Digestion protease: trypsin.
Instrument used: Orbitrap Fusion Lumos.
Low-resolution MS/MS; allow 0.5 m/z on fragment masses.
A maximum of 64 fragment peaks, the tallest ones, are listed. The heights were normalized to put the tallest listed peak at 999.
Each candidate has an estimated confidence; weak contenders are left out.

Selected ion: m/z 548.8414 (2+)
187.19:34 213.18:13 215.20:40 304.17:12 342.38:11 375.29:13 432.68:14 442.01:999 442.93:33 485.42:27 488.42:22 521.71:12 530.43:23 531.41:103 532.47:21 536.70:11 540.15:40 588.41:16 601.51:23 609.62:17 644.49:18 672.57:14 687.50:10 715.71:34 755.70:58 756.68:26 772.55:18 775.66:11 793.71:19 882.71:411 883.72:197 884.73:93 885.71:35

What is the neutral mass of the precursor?
1095.668 Da [(m/z − 1.00728) × 2].

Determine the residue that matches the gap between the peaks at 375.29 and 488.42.
The residue matching the gap of 113.13 is leucine or isoleucine (L/I), residue mass 113.08.

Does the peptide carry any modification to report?
No reportable modification.

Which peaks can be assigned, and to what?
375.29 y3 +AER, 488.42 y4 +I, 601.51 y5 +L, 882.71 y8 +PLA, 442.01 y8^2, 215.20 b2 +TI, 775.66 b8-H2O, 187.19 a2, 540.15 prec-H2O^2, 883.72 y8 isotope

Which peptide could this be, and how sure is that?
TIPLALIAER, 99%